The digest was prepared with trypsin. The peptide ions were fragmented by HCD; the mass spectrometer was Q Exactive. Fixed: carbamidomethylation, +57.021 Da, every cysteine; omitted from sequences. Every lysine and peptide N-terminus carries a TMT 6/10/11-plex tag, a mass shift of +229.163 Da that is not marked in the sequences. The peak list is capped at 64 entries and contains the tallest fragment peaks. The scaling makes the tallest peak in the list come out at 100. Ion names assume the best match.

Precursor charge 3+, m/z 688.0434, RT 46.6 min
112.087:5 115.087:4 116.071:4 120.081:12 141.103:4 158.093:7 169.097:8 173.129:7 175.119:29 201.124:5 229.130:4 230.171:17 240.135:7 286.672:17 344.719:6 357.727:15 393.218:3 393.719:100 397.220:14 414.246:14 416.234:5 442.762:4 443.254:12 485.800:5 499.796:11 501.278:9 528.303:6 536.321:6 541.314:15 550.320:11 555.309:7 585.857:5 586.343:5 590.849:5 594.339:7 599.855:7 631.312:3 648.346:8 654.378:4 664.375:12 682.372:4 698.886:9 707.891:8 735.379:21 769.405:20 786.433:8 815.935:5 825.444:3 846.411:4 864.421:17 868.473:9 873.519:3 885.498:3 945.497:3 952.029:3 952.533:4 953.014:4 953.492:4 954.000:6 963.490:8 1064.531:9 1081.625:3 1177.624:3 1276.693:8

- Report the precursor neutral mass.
  Multiplying (m/z − 1.00728) by 3 gives a neutral mass of 2061.108 Da.

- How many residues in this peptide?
  17 amino acid residues.

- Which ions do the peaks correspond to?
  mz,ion
175.119,y1 +R
414.246,y4 +PAA
501.278,y5 +S
648.346,y6 +F
735.379,y7 +S
864.421,y8 +E
963.490,y9 +V
1064.531,y10 +T
1177.624,y11 +L
1276.693,y12 +V
416.234,b2 +GE
286.672,b3^2 +R
786.433,b5 +VD
393.719,b5^2
885.498,b6 +V
443.254,b6^2
499.796,b7^2 +L
550.320,b8^2 +T
599.855,b9^2 +V
664.375,b10^2 +E
707.891,b11^2 +S
158.093,y1-17
229.130,y2-17
397.220,y4-17
846.411,y8-18
555.309,b3-17
654.378,b4-17
769.405,b5-17
868.473,b6-17
1081.625,b8-18
541.314,b8-18^2
590.849,b9-18^2
698.886,b11-18^2
815.935,b13-18^2
682.372,p-17^3
141.103,int. PA-28
169.097,int. PA
173.129,int. TV-28
201.124,int. TV
240.135,int. PAA
112.087,imm. R-17
120.081,imm. F
230.171,intact tag

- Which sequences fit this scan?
  GERVDVLTVESFSPAAR, 99%